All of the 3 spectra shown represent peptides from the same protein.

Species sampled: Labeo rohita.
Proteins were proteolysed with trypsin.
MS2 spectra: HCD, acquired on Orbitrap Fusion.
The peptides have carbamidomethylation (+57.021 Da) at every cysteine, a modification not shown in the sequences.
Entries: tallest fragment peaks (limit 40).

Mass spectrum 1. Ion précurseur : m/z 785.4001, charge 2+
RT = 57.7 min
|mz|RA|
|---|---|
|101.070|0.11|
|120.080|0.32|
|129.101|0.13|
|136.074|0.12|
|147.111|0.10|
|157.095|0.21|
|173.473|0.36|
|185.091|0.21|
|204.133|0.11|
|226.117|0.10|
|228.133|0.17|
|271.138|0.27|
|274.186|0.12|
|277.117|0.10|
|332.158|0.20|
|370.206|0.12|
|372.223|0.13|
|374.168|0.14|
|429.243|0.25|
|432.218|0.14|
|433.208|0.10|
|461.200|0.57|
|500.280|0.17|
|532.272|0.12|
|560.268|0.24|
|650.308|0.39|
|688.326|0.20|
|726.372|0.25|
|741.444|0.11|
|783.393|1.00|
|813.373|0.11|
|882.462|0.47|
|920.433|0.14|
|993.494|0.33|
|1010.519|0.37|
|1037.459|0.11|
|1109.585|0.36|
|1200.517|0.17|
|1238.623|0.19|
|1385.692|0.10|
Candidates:
* SPFEVQVGPEAGPQK	0.99
Fragment assignments: y1 at 147.111, y3 at 372.223, y4 at 429.243, y5 at 500.280, y7 at 726.372, y8 at 783.393, y9 at 882.462, y10 at 1010.519, y11 at 1109.585, y12 at 1238.623, y13 at 1385.692, b2 at 185.091, b3 at 332.158, b4 at 461.200, b5 at 560.268, b6 at 688.326, y1-H2O at 129.101, y10-NH3 at 993.494, a2 at 157.095, a4 at 433.208, a5 at 532.272, int. PQ at 226.117, int. VQ at 228.133, int. FE at 277.117, int. PFE at 374.168, imm(Q) at 101.070, imm(F) at 120.080

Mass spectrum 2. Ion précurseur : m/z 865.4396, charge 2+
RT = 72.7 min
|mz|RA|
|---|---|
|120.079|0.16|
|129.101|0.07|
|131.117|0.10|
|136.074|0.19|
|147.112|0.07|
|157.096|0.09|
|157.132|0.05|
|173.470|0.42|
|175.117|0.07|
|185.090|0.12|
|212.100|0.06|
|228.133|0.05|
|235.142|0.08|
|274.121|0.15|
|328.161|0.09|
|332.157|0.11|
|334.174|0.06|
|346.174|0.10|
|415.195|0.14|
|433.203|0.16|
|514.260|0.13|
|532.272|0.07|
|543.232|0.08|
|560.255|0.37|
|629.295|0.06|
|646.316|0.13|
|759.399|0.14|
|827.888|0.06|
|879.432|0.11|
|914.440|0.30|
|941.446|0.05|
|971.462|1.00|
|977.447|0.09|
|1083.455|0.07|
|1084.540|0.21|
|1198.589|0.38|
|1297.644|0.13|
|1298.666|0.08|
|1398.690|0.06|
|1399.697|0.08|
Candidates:
* SPFTVNIGPASVPGACR	0.99
Fragment assignments: y1 at 175.117, y5 at 560.255, y9 at 914.440, y10 at 971.462, y11 at 1084.540, y12 at 1198.589, y13 at 1297.644, y14 at 1398.690, b2 at 185.090, b3 at 332.157, b4 at 433.203, b5 at 532.272, b6 at 646.316, b7 at 759.399, y5-NH3 at 543.232, b4-H2O at 415.195, b5-H2O at 514.260, a2 at 157.096, int. NI at 228.133, int. PFT-H2O at 328.161, int. PFT at 346.174, imm(F) at 120.079, y14 13C at 1399.697

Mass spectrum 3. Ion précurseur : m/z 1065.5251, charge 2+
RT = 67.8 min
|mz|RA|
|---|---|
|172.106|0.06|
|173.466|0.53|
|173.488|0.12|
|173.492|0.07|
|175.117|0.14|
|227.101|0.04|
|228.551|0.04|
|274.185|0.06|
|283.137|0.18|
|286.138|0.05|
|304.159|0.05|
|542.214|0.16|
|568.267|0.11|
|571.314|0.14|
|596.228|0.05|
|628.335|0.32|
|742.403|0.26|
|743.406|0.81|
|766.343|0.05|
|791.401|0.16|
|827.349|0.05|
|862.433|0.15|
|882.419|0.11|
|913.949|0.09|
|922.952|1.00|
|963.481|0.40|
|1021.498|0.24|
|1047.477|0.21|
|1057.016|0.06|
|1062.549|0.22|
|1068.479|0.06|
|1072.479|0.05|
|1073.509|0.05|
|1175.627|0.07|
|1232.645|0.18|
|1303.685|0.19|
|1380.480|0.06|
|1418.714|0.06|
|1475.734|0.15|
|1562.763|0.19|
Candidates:
* VGEPGQSGDAGLVTAYGPGLER	0.99
Fragment assignments: y1 at 175.117, y2 at 304.159, y5 at 571.314, y6 at 628.335, y7 at 791.401, y8 at 862.433, y9 at 963.481, y10 at 1062.549, y11 at 1175.627, y12 at 1232.645, y13 at 1303.685, y14 at 1418.714, y15 at 1475.734, y16 at 1562.763, y19 2+ at 922.952, b3 at 286.138, b6 at 568.267, b9 at 827.349, b12 at 1068.479, y19-H2O 2+ at 913.949, int. EP at 227.101, int. PGQ at 283.137, int. PGQSGD at 542.214

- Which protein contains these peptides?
  Filamin-B (H4Q32_023159, A0ABQ8M7X5).